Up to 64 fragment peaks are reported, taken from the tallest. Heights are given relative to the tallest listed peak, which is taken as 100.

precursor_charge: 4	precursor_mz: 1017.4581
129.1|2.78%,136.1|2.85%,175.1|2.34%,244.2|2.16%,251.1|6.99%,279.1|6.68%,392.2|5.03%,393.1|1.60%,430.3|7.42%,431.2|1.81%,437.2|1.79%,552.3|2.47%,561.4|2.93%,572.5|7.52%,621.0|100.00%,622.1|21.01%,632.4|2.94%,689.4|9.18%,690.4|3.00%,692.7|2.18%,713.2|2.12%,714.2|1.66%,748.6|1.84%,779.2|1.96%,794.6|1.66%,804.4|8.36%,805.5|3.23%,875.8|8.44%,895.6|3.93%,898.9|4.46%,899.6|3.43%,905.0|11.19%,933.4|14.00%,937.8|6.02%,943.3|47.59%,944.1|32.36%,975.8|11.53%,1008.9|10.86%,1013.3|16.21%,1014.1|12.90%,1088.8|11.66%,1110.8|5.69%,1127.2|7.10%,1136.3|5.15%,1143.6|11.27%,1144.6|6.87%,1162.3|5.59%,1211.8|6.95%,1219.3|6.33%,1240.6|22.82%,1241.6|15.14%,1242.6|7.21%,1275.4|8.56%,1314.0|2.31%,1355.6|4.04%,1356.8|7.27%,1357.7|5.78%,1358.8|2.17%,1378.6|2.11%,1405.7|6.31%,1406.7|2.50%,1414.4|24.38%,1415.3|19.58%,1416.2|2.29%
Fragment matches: y12++ 621.0, b23+++ 943.3, b23++ 1414.4, y12+ 1240.6, parent-H2O++++ 1013.3, y12+ iso1 1241.6, y9+ 933.4, b27+++ 1088.8, b24+++ 975.8, y11+ 1143.6, b22+++ 905.0, y7+ 689.4, b21++ 1275.4, y23+++ 875.8, y8+ 804.4, y11++ 572.5, y4+ 430.3, b22++ 1356.8, a2+ 251.1, y11+ iso1 1144.6, b2+ 279.1, b18++ 1110.8, b3+ 392.2, y13+ 1355.6, y8+ iso1 805.5, y7+ iso1 690.4, y6+ 632.4, y5+ 561.4, imm(Y) 136.1, y1+ 175.1, y4+ iso1 431.2, b3+ iso1 393.1
ID: DYLLCDYNRDGDSYRSPWSNKYDPPLEDGAMPSAR 90%
Monoisotopic mass: 4065.7898 Da
Matched intensity: 67%
Bonds covered: 15 of 34
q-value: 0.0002
Source protein: F-actin-capping protein subunit beta (Capzb, P47757)
Stretches of unproven order: D1-Y2, L4-D12, S13-W18, S19-K21, P25-L26, P32-A34

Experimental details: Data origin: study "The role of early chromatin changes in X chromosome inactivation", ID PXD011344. The origin of the sample is Mus musculus. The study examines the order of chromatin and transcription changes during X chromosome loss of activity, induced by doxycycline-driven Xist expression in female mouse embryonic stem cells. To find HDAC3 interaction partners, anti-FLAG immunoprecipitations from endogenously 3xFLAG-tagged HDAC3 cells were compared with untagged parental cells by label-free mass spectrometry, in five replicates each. Conditions of this sample: strain: TX1072 female embryonic stem cell line or derived clone; material: embryonic stem cell nuclear extract; extract: anti-FLAG immunoprecipitation, on-bead digest. The digest was prepared with trypsin. For these measurements the instrument was Orbitrap Fusion and fragmentation was done by HCD. Low-resolution MS/MS; allow 0.5 m/z on fragment masses.